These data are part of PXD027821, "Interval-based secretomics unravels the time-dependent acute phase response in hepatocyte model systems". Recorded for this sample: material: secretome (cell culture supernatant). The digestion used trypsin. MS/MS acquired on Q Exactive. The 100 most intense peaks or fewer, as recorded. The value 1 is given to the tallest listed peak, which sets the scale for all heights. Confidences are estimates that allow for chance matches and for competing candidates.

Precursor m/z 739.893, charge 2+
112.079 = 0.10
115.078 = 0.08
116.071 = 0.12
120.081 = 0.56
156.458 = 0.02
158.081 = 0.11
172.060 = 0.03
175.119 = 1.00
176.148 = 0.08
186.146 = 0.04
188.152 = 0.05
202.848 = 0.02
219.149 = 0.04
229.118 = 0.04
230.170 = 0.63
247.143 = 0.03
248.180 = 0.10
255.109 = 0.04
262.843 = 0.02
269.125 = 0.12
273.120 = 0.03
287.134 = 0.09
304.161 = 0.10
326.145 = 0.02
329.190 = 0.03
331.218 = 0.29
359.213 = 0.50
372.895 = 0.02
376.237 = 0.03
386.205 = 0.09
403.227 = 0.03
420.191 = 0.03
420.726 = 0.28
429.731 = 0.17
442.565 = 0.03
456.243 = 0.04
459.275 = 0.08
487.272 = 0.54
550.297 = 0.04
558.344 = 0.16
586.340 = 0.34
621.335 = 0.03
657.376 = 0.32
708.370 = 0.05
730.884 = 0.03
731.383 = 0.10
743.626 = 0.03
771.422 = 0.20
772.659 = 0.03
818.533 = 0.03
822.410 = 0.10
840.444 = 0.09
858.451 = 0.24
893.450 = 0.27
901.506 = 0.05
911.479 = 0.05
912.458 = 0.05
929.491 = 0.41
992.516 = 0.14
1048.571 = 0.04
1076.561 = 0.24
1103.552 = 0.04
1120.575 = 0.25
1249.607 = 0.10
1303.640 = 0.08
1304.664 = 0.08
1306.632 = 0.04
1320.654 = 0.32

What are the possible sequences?
(+229.16)-EQVANSAFVER [99%]

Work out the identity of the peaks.
175.119 [y1], 230.170 [cleaved tag], 120.081 [imm F], 487.272 [b2], 359.213 [b1], 929.491 [b7], 586.340 [b3], 657.376 [b4], 331.218 [a1], 893.450 [y8], 1120.575 [y10], 1076.561 [b8], 858.451 [b6], 771.422 [b5], 558.344 [a3], 992.516 [y9], 822.410 [y7], 304.161 [y2], 731.383 [prec-NH3 2+], 287.134 [y2-NH3], 386.205 [y3-NH3], 840.444 [b6-H2O], 459.275 [a2], 1304.664 [b10], 911.479 [b7-H2O], 708.370 [y6], 912.458 [b7-NH3], 1103.552 [y10-NH3], 255.109 [internal-ANS-H2O], 229.118 [internal-VE], 550.297 [y4], 219.149 [internal-FV-CO], 273.120 [internal-ANS], 420.191 [internal-NSAF], 247.143 [internal-FV], 621.335 [y5], 403.227 [y3], 730.884 [prec-H2O 2+]

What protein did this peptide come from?
Heat shock protein HSP 90-beta (HSP90AB1, P08238), residues 492 to 502 (shared; other genes: 1).

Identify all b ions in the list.
b1, b2, b3, b4, b5, b6, b7, b8 and b10.

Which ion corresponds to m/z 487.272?
m/z 487.272 is labelled b2, which refers to the first 2 residues (EQ), charge 1+.